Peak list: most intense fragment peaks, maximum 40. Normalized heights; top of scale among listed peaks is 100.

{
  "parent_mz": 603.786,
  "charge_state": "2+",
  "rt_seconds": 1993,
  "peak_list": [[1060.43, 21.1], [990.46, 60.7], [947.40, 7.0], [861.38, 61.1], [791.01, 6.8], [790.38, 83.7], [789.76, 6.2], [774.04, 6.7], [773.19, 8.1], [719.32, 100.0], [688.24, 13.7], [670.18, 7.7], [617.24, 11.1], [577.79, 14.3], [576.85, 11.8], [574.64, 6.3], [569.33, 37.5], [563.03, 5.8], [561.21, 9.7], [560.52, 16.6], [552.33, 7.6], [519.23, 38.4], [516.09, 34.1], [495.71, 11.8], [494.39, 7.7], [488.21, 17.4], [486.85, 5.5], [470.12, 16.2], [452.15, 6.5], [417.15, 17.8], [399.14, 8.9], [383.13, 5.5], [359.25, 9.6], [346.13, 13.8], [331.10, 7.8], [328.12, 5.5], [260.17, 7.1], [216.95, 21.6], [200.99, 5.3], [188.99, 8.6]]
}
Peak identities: y2 +LK 260.17 | y3 +V 359.25 | y4 +C(+57.02) 519.23 | y6 +EA 719.32 | y7 +A 790.38 | y8 +A 861.38 | y9 +E 990.46 | y9^2+ 495.71 | y10^2+ +E 560.52 | b2 +SE 216.95 | b3 +E 346.13 | b4 +A 417.15 | b5 +A 488.21 | b6 +E 617.24 | b7 +A 688.24 | b9 +C(+57.02)V 947.40 | b10 +L 1060.43 | y9-18^2+ 486.85 | b3-18 328.12 | b4-18 399.14 | b5-18 470.12 | b7-18 670.18 | a2 188.99
Top candidate: SEEAAEAC(+57.02)VLK
Match confidence: very strong, 99%
Other possibilities: n/a
PTMs: carbamidomethylation on C8
Calculated mass: 1205.5598 Da
Bonds covered: 10 of 10
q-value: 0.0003
Measured neutral mass: 1205.557 Da
Stretches of unproven order: none

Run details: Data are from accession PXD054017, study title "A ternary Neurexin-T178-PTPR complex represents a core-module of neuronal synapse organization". The study covers Mus musculus and Rattus norvegicus. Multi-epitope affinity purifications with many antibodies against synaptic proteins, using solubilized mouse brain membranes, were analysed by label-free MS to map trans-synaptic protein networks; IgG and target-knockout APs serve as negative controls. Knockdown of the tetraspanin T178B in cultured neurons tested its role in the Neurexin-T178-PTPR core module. Experimental condition: material: brain membrane fraction; treatment: affinity purification with anti-TAFA2; method: Orbitrap Elite, CID top10. The peptides result from digestion with trypsin. Fragmentation was carried out by CID. Expect fragment mass errors of up to 0.5 m/z.